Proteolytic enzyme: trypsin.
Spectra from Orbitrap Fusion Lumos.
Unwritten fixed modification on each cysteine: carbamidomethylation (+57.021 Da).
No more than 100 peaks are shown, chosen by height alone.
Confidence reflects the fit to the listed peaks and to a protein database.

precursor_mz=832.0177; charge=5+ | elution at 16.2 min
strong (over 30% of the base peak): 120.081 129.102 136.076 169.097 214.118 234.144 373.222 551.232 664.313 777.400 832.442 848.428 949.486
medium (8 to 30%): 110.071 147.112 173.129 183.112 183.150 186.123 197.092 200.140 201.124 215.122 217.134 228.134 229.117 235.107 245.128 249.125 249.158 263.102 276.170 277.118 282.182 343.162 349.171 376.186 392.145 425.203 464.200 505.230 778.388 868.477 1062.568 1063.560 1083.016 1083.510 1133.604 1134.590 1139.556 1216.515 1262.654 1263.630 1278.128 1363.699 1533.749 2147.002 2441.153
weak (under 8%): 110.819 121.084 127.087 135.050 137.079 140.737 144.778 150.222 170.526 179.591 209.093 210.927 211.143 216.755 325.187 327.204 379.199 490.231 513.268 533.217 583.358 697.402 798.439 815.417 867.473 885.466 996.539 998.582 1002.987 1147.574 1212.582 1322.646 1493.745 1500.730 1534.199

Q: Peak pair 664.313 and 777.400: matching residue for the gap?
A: The gap comes to 113.087. The residue that fits is leucine or isoleucine (L/I), residue mass 113.084.

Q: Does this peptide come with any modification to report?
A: None to report.

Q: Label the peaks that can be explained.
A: 214.118 b(2), 664.313 y(6), 129.102 y(1)-H2O, 551.232 y(5), 949.486 y(9), 373.222 int. PFK, 136.076 Y immonium, 234.144 y(2), 848.428 y(8), 777.400 y(7), 120.081 F immonium, 200.140 int. NI-CO, 197.092 b(2)-NH3, 235.107 int. DF-CO, 2147.002 y(19)-H2O, 245.128 int. PF, 464.200 y(4), 186.123 a(2), 263.102 int. DF, 217.134 int. PF-CO, 1139.556 y(20)++, 2441.153 y(21), 1083.016 y(19)++, 228.134 int. NI, 1363.699 y(13), 1083.510 y(19)++ iso1, 343.162 int. NID, 276.170 int. FK, 173.129 int. SL-CO, 183.150 int. PI-CO, 183.112 int. SL-H2O, 349.171 y(3), 392.145 int. DFE, 1133.604 y(11), 201.124 int. SL, 425.203 b(4)-NH3, 1062.568 y(10), 229.117 int. ID, 147.112 y(1), 277.118 int. FE, 1533.749 y(27)++, 376.186 int. IDF, 1262.654 y(12), 215.122 b(2) iso1, 505.230 int. IDFE, 249.125 int. FE-CO, 110.071 H immonium, 137.079 Y immonium iso1, 1500.730 y(14), 697.402 int. PFKPIN, 325.187 int. PIN, 1212.582 y(21)-NH3++, 815.417 y(15)-H2O++, 1002.987 y(18)++, 533.217 y(5)-H2O, 327.204 b(3), 211.143 int. PI, 996.539 b(17)++, 513.268 int. PINTS, 490.231 int. NIDF, 583.358 int. PFKPI, 121.084 F immonium iso1

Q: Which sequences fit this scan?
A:
#1 VNIDFEPFKPINTSLYLCDNKFHTEALTALLSDDSK (confidence 0.99)

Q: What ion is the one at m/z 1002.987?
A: At m/z 1002.987: y(18)++, corresponding to the last 18 residues (DNKFHTEALTALLSDDSK), charge 2+.

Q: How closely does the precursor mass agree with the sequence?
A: Referenced to the computed m/z of 832.0175, the error is +0.3 ppm.

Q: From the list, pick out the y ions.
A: y1, y2, y3, y4, y5, y6, y7, y8, y9, y10, y11, y12, y13, y14, y18, y19, y20, y21 and y27.

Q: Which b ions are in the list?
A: b2, b3 and b17.